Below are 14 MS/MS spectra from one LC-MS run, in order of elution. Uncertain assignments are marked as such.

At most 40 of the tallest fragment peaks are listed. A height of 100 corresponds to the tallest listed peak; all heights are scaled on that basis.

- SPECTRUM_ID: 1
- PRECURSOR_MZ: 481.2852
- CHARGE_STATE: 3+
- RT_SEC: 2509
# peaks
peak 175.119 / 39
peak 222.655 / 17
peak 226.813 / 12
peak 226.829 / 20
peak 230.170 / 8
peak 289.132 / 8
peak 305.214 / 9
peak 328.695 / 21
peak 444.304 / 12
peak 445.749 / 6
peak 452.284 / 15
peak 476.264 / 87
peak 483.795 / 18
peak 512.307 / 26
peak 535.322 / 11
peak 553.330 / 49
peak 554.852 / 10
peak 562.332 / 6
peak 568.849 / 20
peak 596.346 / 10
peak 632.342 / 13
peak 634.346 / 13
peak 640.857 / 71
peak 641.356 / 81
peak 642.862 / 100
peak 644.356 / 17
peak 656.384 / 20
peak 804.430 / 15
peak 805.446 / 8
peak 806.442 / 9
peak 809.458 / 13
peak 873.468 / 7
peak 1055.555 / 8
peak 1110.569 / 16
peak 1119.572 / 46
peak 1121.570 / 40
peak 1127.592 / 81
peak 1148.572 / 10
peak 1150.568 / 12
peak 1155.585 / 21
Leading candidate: (tmtpro)-NK(tmtpro)DGLMR
Estimated confidence: 95%
PTMs: a TMTpro tag on the N-terminus and a TMTpro tag on K2; Theoretical neutral mass: 1440.8368 Da; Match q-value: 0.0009; Protein match: Transcriptional regulatory protein (Bd0446, Q6MQL9); Measured neutral mass: 1440.834 Da; Order not shown by the fragments: N1-D3
Fragment matches:
m/z 476.264: y4
m/z 175.119: y1
m/z 512.307: b4(2+)
m/z 568.849: b5(2+)
m/z 483.795: b3(2+)
m/z 305.214: cleaved tag
m/z 289.132: y2-17

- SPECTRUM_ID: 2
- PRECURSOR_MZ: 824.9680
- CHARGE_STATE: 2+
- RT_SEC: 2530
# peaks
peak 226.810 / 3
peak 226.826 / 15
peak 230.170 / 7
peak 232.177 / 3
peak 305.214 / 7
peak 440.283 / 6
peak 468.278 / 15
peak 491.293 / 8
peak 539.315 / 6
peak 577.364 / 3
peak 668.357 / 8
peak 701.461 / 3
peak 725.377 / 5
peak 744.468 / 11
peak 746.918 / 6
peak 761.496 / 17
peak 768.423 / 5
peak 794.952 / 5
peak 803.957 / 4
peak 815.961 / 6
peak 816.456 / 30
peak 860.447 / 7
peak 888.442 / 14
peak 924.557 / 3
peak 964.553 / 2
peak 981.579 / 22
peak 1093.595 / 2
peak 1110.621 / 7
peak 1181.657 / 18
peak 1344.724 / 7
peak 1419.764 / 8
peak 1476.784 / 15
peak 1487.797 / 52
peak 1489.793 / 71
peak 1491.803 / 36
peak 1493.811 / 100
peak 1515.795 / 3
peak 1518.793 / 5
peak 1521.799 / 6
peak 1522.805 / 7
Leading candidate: (tmtpro)-YAEGYPGK(tmtpro)R
Estimated confidence: 99%
PTMs: a TMTpro tag on the N-terminus and a TMTpro tag on K8; Theoretical neutral mass: 1647.9230 Da; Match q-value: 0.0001; Protein match: Serine hydroxymethyltransferase (glyA, Q6MLK1); Measured neutral mass: 1647.921 Da; Order not shown by the fragments: P6-R9
Fragment matches:
m/z 816.456: prec-17(2+)
m/z 981.579: y6
m/z 1181.657: y8
m/z 761.496: y4
m/z 468.278: b1
m/z 888.442: b5
m/z 744.468: y4-17
m/z 668.357: b3
m/z 491.293: y6(2+)
m/z 1110.621: y7
m/z 860.447: a5
m/z 305.214: cleaved tag
m/z 440.283: a1
m/z 539.315: b2
m/z 815.961: prec-18(2+)
m/z 725.377: b4
m/z 924.557: y5
m/z 964.553: y6-17
m/z 1093.595: y7-17

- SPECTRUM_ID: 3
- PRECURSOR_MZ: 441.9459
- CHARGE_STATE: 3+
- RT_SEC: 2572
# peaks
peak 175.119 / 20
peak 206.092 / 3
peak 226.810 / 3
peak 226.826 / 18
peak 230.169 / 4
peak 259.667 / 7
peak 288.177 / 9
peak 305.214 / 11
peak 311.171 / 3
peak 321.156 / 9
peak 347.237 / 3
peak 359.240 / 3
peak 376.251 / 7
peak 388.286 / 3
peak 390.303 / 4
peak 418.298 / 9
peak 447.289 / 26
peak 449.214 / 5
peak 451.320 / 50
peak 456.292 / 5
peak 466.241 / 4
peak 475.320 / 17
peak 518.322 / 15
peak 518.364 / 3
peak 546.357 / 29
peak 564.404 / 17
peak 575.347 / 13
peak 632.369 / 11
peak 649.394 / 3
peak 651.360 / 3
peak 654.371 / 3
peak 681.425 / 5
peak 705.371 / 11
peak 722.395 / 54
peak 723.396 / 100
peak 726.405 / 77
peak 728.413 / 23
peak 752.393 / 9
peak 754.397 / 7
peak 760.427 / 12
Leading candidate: (tmtpro)-AAAGGQLK(tmtpro)
Estimated confidence: 99%
PTMs: a TMTpro tag on the N-terminus and a TMTpro tag on K8; Theoretical neutral mass: 1322.8167 Da; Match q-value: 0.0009; Protein match: Signal recognition particle receptor FtsY (ftsY, Q6MNR5); Measured neutral mass: 1322.816 Da; Order not shown by the fragments: none
Fragment matches:
m/z 451.320: y1
m/z 447.289: b2
m/z 564.404: y2
m/z 518.322: b3
m/z 575.347: b4
m/z 760.427: b6
m/z 305.214: cleaved tag
m/z 632.369: b5
m/z 376.251: b1

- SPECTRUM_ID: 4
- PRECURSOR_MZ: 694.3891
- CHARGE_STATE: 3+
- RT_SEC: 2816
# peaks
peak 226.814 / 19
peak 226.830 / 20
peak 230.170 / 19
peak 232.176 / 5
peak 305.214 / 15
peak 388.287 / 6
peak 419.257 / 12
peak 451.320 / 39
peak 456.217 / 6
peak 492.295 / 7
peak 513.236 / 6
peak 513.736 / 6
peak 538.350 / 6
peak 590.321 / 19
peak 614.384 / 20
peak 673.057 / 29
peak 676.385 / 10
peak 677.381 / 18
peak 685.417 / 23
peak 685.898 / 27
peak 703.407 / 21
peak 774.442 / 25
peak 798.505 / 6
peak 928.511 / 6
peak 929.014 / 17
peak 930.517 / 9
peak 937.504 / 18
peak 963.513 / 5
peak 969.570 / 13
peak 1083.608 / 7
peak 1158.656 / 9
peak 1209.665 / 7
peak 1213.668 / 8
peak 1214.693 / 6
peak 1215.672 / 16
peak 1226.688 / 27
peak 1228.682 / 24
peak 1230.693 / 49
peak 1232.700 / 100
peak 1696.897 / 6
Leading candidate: (tmtpro)-MK(tmtpro)DGM(ox)IDNTK(tmtpro)
Estimated confidence: 60%
Measured neutral mass: 2080.145 Da
Fragment matches:
m/z 451.320: y1
m/z 673.057: prec-64(3+)
m/z 305.214: cleaved tag
m/z 492.295: b3(2+)
Likely also present: (tmtpro)-NGNLAYK(tmtpro) [z=2] - b3 590.321, y2 614.384, y3 685.417, b4 703.407, b5 774.442, y4 798.505, b6 937.504, y6 969.570

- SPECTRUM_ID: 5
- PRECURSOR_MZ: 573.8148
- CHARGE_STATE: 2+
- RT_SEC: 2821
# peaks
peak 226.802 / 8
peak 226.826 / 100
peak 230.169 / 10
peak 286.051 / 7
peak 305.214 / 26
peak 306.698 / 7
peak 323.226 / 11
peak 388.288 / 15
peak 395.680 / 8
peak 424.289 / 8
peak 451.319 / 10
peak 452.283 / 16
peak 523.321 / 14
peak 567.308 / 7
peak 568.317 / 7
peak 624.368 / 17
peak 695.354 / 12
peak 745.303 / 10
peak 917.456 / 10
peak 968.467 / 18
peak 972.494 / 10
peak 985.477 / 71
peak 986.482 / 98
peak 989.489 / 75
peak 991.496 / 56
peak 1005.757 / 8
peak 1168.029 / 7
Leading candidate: (tmtpro)-FATYNAR
Estimated confidence: 90%
PTMs: a TMTpro tag on the N-terminus; Theoretical neutral mass: 1145.6154 Da; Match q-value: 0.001; Protein match: Abasic site processing protein (Bd1902, Q6MLV2); Measured neutral mass: 1145.615 Da; Order not shown by the fragments: Y4-R7
Fragment matches:
m/z 305.214: cleaved tag
m/z 624.368: b3
m/z 452.283: b1
m/z 523.321: b2
m/z 695.354: y6
m/z 424.289: a1

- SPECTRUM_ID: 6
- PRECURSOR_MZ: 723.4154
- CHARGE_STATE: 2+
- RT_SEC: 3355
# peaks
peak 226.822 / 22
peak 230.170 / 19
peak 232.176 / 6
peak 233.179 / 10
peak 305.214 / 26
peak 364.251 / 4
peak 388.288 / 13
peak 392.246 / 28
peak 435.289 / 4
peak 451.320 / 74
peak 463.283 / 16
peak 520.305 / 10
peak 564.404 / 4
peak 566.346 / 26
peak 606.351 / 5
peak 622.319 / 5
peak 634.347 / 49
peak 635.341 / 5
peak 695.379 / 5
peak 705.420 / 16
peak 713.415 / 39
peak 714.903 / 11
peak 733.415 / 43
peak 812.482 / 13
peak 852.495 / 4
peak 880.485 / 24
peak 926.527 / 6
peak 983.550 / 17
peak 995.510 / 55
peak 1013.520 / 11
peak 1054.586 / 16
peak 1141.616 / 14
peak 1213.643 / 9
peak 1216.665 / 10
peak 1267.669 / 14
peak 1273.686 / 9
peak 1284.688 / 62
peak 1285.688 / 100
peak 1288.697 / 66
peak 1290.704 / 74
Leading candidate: (tmtpro)-SAGNVFDK(tmtpro)
Estimated confidence: 99%
PTMs: a TMTpro tag on the N-terminus and a TMTpro tag on K8; Theoretical neutral mass: 1444.8171 Da; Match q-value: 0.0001; Protein match: Tail-specific protease (prc, Q6MP94); Measured neutral mass: 1444.816 Da; Order not shown by the fragments: none
Fragment matches:
m/z 451.320: y1
m/z 995.510: b7
m/z 634.347: b4
m/z 733.415: b5
m/z 713.415: y3
m/z 392.246: b1
m/z 566.346: y2
m/z 305.214: cleaved tag
m/z 880.485: b6
m/z 983.550: y6
m/z 1054.586: y7
m/z 705.420: a5
m/z 463.283: b2
m/z 812.482: y4
m/z 714.903: prec-17(2+)
m/z 520.305: b3
m/z 926.527: y5
m/z 606.351: a4
m/z 435.289: a2
m/z 852.495: a6
m/z 364.251: a1

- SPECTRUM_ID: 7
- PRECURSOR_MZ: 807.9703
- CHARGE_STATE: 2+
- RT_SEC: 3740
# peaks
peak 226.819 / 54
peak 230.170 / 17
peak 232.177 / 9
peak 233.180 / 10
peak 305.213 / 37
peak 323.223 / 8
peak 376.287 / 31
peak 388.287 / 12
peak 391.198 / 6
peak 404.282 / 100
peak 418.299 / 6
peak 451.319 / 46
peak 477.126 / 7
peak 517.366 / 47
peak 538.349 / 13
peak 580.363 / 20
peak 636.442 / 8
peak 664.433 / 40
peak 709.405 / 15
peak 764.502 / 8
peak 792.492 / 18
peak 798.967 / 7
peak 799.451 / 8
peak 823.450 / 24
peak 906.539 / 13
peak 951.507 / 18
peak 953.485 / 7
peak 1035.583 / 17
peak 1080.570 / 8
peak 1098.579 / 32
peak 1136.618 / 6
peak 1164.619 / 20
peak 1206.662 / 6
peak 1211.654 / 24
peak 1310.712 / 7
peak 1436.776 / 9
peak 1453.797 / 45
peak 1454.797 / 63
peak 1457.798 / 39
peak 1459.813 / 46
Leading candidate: (tmtpro)-VIFQNEEK(tmtpro)
Estimated confidence: 99%
PTMs: a TMTpro tag on the N-terminus and a TMTpro tag on K8; Theoretical neutral mass: 1613.9274 Da; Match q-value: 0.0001; Protein match: Uncharacterized protein (Bd0498, Q6MQH0); Measured neutral mass: 1613.926 Da; Order not shown by the fragments: none
Fragment matches:
m/z 404.282: b1
m/z 517.366: b2
m/z 451.319: y1
m/z 664.433: b3
m/z 305.213: cleaved tag
m/z 1098.579: y6
m/z 376.287: a1
m/z 823.450: y4
m/z 1211.654: y7
m/z 1164.619: b7
m/z 580.363: y2
m/z 951.507: y5
m/z 792.492: b4
m/z 1035.583: b6
m/z 709.405: y3
m/z 906.539: b5
m/z 636.442: a3
m/z 799.451: prec-17(2+)
m/z 764.502: a4
m/z 1080.570: y6-18
m/z 798.967: prec-18(2+)

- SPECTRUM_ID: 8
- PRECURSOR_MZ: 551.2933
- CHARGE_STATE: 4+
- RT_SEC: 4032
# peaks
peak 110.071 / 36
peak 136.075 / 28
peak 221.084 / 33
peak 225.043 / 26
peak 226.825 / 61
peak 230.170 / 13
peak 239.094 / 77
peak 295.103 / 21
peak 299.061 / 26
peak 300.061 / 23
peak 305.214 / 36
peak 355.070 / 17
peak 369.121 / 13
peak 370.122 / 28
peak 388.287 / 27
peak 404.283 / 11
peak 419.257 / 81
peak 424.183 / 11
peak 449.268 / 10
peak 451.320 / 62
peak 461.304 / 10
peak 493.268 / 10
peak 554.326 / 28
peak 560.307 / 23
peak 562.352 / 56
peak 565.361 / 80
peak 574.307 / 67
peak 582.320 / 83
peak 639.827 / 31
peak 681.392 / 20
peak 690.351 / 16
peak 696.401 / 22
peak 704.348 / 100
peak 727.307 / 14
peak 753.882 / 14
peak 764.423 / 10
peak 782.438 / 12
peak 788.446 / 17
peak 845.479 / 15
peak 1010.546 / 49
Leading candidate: (tmtpro)-NYVTLDHMEVMNK(tmtpro)
Estimated confidence: 99%
PTMs: a TMTpro tag on the N-terminus and a TMTpro tag on K13; Theoretical neutral mass: 2201.1470 Da; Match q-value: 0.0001; Protein match: Molybdopterin oxidoreductase (Bd1609, Q6MML8); Measured neutral mass: 2201.144 Da; Order not shown by the fragments: L5-D6
Fragment matches:
m/z 704.348: b9(2+)
m/z 582.320: b2
m/z 419.257: b1
m/z 565.361: y2
m/z 574.307: b7(2+)
m/z 451.320: y1
m/z 1010.546: b6
m/z 110.071: H immonium
m/z 305.214: cleaved tag
m/z 639.827: b8(2+)
m/z 554.326: a2
m/z 136.075: Y immonium
m/z 696.401: y3
m/z 681.392: b3
m/z 753.882: b10(2+)
m/z 782.438: b4
m/z 764.423: b4-18

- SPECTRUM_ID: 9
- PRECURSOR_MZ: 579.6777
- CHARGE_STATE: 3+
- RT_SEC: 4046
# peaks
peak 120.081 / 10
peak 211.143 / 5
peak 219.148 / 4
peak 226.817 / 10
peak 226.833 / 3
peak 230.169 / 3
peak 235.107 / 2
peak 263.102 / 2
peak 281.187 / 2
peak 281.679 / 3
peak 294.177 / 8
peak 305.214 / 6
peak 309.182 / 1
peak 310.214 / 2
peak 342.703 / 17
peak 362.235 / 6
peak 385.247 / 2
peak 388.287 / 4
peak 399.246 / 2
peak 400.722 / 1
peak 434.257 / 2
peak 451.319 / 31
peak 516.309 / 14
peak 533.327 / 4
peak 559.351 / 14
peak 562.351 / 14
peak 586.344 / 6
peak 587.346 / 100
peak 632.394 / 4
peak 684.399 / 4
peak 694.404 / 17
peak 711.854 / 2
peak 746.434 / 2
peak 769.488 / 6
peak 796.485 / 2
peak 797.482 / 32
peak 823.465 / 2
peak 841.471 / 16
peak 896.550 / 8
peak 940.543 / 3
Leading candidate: (tmtpro)-GPGAPIVFDQK(tmtpro)
Estimated confidence: 99%
PTMs: a TMTpro tag on the N-terminus and a TMTpro tag on K11; Theoretical neutral mass: 1736.0118 Da; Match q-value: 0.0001; Protein match: ABC-type nitrate transporter, ATP-binding protein (nrtC, Q6MLI7); Measured neutral mass: 1736.011 Da; Order not shown by the fragments: P2-G3, D9-Q10
Fragment matches:
m/z 587.346: b4
m/z 797.482: b6
m/z 451.319: y1
m/z 694.404: y3
m/z 841.471: y4
m/z 559.351: a4
m/z 562.351: y2-17
m/z 516.309: b3
m/z 120.081: F immonium
m/z 896.550: b7
m/z 769.488: a6
m/z 362.235: b1
m/z 305.214: cleaved tag
m/z 211.143: int. PI
m/z 684.399: b5
m/z 940.543: y5
m/z 281.679: y2-17(2+)
m/z 823.465: y4-18
m/z 235.107: int. FD-28
m/z 263.102: int. FD
m/z 310.214: int. PIV

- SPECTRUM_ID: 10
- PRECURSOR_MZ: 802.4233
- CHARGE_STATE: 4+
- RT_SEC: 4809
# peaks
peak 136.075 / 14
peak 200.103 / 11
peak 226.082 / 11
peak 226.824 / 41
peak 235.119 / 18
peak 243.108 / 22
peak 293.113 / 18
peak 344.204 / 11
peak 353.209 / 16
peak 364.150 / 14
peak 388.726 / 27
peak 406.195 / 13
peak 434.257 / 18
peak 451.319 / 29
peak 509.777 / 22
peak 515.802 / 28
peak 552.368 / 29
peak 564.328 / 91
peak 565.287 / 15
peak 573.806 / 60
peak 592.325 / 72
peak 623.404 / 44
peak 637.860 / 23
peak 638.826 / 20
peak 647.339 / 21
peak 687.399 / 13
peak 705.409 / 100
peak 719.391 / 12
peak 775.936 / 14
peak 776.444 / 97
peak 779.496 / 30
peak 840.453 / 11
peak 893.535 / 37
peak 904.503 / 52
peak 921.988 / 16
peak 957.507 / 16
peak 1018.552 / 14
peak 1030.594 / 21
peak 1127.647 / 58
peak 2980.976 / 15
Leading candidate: (tmtpro)-EGTLAQNQFAYELYFPHNGVATK(tmtpro)
Estimated confidence: 99%
PTMs: a TMTpro tag on the N-terminus and a TMTpro tag on K23; Theoretical neutral mass: 3205.6693 Da; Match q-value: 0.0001; Protein match: Lipoprotein (Bd3380, Q6MI02); Measured neutral mass: 3205.664 Da; Order not shown by the fragments: G2-T3, Q8-F9, G19-V20
Fragment matches:
m/z 705.409: b4
m/z 776.444: b5
m/z 564.328: y8(2+)
m/z 592.325: b3
m/z 1127.647: y8
m/z 904.503: b6
m/z 623.404: y3
m/z 893.535: y6
m/z 779.496: y5
m/z 552.368: y2
m/z 451.319: y1
m/z 515.802: y7(2+)
m/z 637.860: y9(2+)
m/z 243.108: int. QN
m/z 1030.594: y7
m/z 235.119: int. PH
m/z 293.113: int. YE
m/z 434.257: b1
m/z 957.507: y14(2+)
m/z 921.988: y13(2+)
m/z 1018.552: b7
m/z 136.075: Y immonium
m/z 775.936: y11(2+)
m/z 364.150: int. AYE
m/z 406.195: int. YEL
m/z 687.399: b4-18
m/z 719.391: y10(2+)
m/z 344.204: y7(3+)
m/z 840.453: y12(2+)
m/z 200.103: int. AQ

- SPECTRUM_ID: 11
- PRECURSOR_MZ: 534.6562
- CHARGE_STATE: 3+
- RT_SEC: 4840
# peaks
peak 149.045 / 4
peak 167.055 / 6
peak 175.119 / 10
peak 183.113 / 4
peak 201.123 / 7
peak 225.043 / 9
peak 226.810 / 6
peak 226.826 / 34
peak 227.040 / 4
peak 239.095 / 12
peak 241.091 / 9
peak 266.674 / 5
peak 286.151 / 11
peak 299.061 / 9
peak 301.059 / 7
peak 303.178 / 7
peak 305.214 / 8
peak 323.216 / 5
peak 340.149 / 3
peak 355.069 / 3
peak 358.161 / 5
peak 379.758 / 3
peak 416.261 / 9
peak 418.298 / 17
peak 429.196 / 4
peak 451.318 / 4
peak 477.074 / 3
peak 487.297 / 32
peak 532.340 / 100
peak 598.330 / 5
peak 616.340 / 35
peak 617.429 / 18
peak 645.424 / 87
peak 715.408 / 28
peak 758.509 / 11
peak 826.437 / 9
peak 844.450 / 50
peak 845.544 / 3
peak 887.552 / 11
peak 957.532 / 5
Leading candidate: (tmtpro)-LNLIEVEAIQR
Estimated confidence: 99%
PTMs: a TMTpro tag on the N-terminus; Theoretical neutral mass: 1600.9473 Da; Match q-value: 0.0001; Protein match: Uncharacterized protein (Bd0413, Q6MQP7); Measured neutral mass: 1600.947 Da; Order not shown by the fragments: none
Fragment matches:
m/z 532.340: b2
m/z 645.424: b3
m/z 844.450: y7
m/z 616.340: y5
m/z 487.297: y4
m/z 715.408: y6
m/z 617.429: a3
m/z 418.298: b1
m/z 887.552: b5
m/z 286.151: y2-17
m/z 758.509: b4
m/z 175.119: y1
m/z 826.437: y7-18
m/z 416.261: y3
m/z 305.214: cleaved tag
m/z 303.178: y2
m/z 957.532: y8
m/z 598.330: y5-18
m/z 358.161: int. EVE
m/z 429.196: int. EVEA
m/z 340.149: int. EVE-18

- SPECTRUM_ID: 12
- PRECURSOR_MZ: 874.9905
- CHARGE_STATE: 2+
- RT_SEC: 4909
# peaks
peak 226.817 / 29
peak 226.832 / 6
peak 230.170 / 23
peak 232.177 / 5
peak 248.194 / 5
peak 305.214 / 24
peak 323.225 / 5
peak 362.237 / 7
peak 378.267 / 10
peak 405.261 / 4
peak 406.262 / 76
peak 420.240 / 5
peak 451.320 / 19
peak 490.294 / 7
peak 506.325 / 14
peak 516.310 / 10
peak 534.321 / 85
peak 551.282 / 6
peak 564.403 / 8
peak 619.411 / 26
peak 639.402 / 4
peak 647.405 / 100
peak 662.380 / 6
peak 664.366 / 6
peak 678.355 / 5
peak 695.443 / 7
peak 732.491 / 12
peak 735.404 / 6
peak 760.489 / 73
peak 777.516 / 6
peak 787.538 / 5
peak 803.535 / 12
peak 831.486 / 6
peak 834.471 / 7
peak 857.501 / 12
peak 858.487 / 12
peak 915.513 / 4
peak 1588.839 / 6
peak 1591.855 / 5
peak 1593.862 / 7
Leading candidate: (tmtpro)-DMIAVFETSK(tmtpro)
Estimated confidence: 90%
PTMs: a TMTpro tag on the N-terminus and a TMTpro tag on K10; Theoretical neutral mass: 1747.9676 Da; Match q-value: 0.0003; Protein match: Peptidyl-prolyl cis-trans isomerase (ppiA, Q6MRB4); Measured neutral mass: 1747.966 Da; Order not shown by the fragments: F6-E7, T8-S9
Fragment matches:
m/z 305.214: cleaved tag
m/z 451.320: y1
m/z 834.471: b5
m/z 551.282: b2
m/z 735.404: b4
m/z 664.366: b3
m/z 420.240: b1
m/z 915.513: y5
m/z 639.402: y3

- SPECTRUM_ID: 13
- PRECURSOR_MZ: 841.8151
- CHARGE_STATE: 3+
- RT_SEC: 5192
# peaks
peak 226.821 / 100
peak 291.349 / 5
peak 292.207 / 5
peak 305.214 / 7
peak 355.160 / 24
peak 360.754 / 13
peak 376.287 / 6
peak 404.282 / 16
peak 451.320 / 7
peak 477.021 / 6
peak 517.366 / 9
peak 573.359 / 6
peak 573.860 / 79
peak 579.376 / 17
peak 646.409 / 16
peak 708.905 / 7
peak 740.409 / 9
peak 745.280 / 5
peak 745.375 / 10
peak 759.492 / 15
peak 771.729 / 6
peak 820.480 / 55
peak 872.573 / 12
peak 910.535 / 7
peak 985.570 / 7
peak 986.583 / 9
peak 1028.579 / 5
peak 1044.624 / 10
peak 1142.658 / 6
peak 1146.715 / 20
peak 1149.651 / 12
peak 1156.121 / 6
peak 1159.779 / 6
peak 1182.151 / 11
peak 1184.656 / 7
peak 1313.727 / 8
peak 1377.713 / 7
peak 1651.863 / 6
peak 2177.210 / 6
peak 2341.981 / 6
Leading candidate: (tmtpro)-VIEIIGDAM(ox)DPLTDLK(tmtpro)R
Estimated confidence: 99%
PTMs: a TMTpro tag on the N-terminus, oxidation on M9 and a TMTpro tag on K16; Theoretical neutral mass: 2522.4275 Da; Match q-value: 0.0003; Protein match: Ribonuclease R (vacB, Q6MQN7); Measured neutral mass: 2522.423 Da; Order not shown by the fragments: G6-D7, A8-D10, P11-D14, L15-R17
Fragment matches:
m/z 573.860: y7(2+)
m/z 820.480: prec-64(3+)
m/z 1146.715: y7
m/z 646.409: b3
m/z 404.282: b1
m/z 759.492: b4
m/z 360.754: y3(2+)
m/z 872.573: b5
m/z 1044.624: b7
m/z 740.409: y10(2+)
m/z 517.366: b2
m/z 1313.727: b10-64
m/z 1377.713: b10
m/z 305.214: cleaved tag
m/z 1651.863: y12
m/z 376.287: a1

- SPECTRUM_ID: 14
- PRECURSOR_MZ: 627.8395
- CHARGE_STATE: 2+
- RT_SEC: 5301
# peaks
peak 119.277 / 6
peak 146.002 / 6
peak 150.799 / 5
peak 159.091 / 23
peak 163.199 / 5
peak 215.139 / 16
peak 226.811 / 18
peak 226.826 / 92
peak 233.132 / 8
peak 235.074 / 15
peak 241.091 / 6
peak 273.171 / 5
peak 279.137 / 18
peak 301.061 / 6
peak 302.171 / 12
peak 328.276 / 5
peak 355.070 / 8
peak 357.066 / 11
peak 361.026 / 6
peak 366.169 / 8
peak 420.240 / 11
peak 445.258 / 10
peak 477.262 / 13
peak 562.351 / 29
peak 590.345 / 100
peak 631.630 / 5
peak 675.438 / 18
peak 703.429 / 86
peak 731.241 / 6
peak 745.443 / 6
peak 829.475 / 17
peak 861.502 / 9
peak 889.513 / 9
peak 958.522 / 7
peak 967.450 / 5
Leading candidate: (tmtpro)-DGLIWSM(ox)L
Estimated confidence: 99%
PTMs: a TMTpro tag on the N-terminus and oxidation on M7; Theoretical neutral mass: 1253.6651 Da; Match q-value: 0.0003; Protein match: Ppx/GppA phosphatase N-terminal domain-containing protein (B9G79_13535, A0A1Z3NAN8); Measured neutral mass: 1253.664 Da; Order not shown by the fragments: M7-L8
Fragment matches:
m/z 590.345: b3
m/z 703.429: b4
m/z 562.351: a3
m/z 159.091: W immonium
m/z 675.438: a4
m/z 279.137: y2
m/z 215.139: y2-64
m/z 235.074: int. SM(ox)
m/z 477.262: b2
m/z 302.171: y3-64
m/z 420.240: b1
m/z 889.513: b5
m/z 366.169: y3
m/z 958.522: b6-18

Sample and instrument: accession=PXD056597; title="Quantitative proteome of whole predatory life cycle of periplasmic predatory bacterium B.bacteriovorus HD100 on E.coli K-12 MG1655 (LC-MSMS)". The sample was prepared from Bdellovibrio bacteriovorus HD100. Conditions of this sample: strain: HD100 and K-12 MG1655; material: cell pellet; genotype: wild type; medium: Ca/HEPES buffer. Protein cleavage by trypsin. Data acquired on Orbitrap Fusion Lumos.